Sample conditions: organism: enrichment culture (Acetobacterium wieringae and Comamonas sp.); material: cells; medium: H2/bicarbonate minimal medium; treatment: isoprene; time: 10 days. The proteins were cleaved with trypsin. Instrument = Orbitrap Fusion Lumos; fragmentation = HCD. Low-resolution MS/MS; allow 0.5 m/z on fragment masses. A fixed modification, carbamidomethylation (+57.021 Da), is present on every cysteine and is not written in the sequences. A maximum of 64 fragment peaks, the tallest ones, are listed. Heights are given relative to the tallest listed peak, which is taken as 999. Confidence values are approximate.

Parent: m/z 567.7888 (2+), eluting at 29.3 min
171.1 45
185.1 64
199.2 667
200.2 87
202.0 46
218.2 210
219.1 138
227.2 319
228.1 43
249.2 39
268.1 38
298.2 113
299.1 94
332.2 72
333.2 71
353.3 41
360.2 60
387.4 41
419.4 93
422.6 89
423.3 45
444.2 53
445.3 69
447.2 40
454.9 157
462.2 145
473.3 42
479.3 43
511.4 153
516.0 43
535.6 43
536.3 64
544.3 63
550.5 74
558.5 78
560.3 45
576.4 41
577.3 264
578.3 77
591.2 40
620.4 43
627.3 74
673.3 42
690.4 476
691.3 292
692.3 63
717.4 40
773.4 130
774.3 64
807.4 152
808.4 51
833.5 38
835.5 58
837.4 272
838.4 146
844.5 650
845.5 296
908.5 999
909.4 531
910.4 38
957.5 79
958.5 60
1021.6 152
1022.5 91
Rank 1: LLAM[Oxidation]IDEDAK
Confidence: 0.99
Modifications: oxidation on M4 | Intensity explained: 58% | Backbone bonds with an ion: 8 of 9 | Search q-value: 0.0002 | Observed mass: 1133.563 Da
Peak identities: 199.2 -> a2+, 218.2 -> y2+, 227.2 -> b2+, 298.2 -> b3+, 333.2 -> y3+, 419.4 -> y7++, 444.2 -> y4-H2O+, 445.3 -> b4+, 454.9 -> y8++, 462.2 -> y4+, 511.4 -> y9++, 560.3 -> y5-NH3+, 577.3 -> y5+, 578.3 -> y5+ isotope, 690.4 -> y6+, 837.4 -> y7+, 838.4 -> y7+ isotope, 908.5 -> y8+, 909.4 -> y8+ isotope, 1021.6 -> y9+, 1022.5 -> y9+ isotope